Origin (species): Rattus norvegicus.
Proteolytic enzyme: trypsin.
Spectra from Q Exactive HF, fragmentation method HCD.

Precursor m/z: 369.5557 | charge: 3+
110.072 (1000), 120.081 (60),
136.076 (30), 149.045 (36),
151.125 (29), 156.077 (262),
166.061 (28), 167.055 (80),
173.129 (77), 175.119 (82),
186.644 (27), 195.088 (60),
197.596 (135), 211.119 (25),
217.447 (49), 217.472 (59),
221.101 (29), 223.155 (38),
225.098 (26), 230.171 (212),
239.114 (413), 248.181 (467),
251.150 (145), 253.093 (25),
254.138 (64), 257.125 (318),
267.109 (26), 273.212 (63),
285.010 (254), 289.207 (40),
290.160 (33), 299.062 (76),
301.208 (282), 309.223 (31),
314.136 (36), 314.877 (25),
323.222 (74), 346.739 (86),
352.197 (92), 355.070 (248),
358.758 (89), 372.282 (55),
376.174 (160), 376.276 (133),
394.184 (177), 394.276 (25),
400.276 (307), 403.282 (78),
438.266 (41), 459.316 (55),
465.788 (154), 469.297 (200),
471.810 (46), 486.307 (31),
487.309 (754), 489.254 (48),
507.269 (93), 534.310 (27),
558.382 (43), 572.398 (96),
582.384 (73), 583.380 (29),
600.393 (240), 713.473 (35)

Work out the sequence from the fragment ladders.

Precursor record: m/z 369.5557 | charge 3+ | neutral mass 1105.645 Da.

The y series is read from the C-terminus and starts from water plus a proton (19.018):
y1 156.077: +137.059 = H
y2 257.125: +101.048 = T
y3 394.184: +137.059 = H
y4 507.269: +113.085 = L/I
Remainder from the last y ion to MH+: 599.38 = residues not identified by this step

b series read N-terminus first; origin at a proton (1.007):
b1 301.208: +300.201 = A with the terminal +229.16
b2 400.276: +99.068 = V
b3 487.309: +87.033 = S
b4 600.393: +113.084 = L/I
b5 713.473: +113.080 = L/I
What is left from the last b ion to MH+ less water: 375.17 = residues not identified by this step

The assignment is (+229.16)-AVSLLHTH, and calculation gives its mass as 1105.645 Da. Telling L from I takes more than these masses.

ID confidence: 99%
Peak labels: imm H = 110.072; b3 = 487.309; y2-H2O = 239.114; y2 = 257.125; b2 = 400.276; b1 = 301.208; y1 = 156.077; b4 = 600.393; intact tag = 230.171; b3-H2O = 469.297; y3 = 394.184; y3-H2O = 376.174; internal LH = 251.150; y3(2+) = 197.596; a4 = 572.398; y4 = 507.269; internal LHT = 352.197; b4-H2O = 582.384; y4(2+) = 254.138; a1 = 273.212; a2 = 372.282; a3 = 459.316; y4-H2O = 489.254; internal LH-CO = 223.155; b5 = 713.473